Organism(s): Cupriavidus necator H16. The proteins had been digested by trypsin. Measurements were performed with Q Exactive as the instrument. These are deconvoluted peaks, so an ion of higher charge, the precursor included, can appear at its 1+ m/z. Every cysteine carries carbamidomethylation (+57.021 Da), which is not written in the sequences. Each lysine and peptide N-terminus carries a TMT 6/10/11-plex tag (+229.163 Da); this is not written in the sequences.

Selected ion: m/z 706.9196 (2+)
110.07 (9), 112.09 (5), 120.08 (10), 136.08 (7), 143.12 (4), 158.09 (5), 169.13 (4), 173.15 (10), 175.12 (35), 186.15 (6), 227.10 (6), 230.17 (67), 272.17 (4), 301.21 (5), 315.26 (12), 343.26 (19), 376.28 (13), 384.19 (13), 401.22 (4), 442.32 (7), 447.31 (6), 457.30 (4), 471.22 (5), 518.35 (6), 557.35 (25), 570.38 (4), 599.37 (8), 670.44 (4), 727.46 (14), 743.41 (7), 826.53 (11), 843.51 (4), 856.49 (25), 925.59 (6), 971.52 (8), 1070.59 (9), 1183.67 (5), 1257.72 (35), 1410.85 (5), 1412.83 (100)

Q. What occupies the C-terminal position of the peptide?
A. Arginine [R].

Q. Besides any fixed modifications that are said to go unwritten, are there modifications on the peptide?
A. No.

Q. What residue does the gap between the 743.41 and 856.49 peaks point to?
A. Spacing 113.08 -> leucine or isoleucine (L/I), residue mass 113.08.

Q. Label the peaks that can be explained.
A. 175.12 -> y_1, 401.22 -> y_3, 743.41 -> y_7, 856.49 -> y_8, 971.52 -> y_9, 1070.59 -> y_10, 343.26 -> b_1, 442.32 -> b_2, 557.35 -> b_3, 670.44 -> b_4, 727.46 -> b_5, 826.53 -> b_6, 925.59 -> b_7, 158.09 -> y_1-NH3, 384.19 -> y_3-NH3, 471.22 -> y_4-NH3, 315.26 -> a_1, 1412.83 -> precursor, 112.09 -> imm. R-NH3, 230.17 -> tag ion

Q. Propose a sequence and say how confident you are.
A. LVDIGVVSPER, high

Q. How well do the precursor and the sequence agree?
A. By calculation the m/z is 706.9192, which means an error of +0.6 ppm.

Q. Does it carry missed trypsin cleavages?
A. None.

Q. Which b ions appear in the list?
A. b1, b2, b3, b4, b5, b6 and b7.